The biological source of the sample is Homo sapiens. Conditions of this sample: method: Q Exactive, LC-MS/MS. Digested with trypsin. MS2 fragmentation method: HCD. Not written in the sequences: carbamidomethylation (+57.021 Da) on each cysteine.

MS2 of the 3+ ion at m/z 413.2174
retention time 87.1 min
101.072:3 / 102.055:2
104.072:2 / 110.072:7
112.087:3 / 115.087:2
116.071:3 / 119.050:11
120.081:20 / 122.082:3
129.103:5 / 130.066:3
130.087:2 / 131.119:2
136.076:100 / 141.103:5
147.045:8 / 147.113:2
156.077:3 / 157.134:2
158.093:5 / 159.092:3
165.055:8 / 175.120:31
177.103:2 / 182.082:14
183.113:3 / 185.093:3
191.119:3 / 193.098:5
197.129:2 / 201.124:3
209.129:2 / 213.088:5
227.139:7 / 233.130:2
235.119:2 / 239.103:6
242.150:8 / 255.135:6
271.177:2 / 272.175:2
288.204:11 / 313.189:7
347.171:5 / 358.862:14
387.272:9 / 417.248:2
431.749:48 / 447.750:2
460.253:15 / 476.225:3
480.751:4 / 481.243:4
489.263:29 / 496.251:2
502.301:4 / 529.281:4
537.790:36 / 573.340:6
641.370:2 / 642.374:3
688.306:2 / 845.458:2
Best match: YPN[Deamidated]GFRDVLR [99%]
Modified residues: deamidation on N3
Elemental formula: C56H84N16O16
Calculated mass: 1236.6251 Da
Precursor error: +4.2 ppm
Matched intensity: 65%
Source protein: Mitochondrial carnitine/acylcarnitine carrier protein (SLC25A20, O43772)
Position in protein: 245-254
Neutral mass: 1236.630 Da
Order not fixed by the main ion series: G4-R6
Assignments:
Imm-R-NH3 112.087
Imm-F 120.081
Imm-Y 136.076
y1-NH3 158.093
y1 175.120
int(PN[Deamidated]-CO) 185.093
int(PN[Deamidated]) 213.088
a2 233.130
y2-NH3 271.177
y2 288.204
y9(3+) 358.862
y3 387.272
y7(2+) 431.749
int(N[Deamidated]GFR) 476.225
y8-NH3(2+) 480.751
y8(2+) 489.263
y4 502.301
y9-NH3(2+) 529.281
y9(2+) 537.790
y5-NH3 641.370
int(PN[Deamidated]GFRD) 688.306
y7-NH3 845.458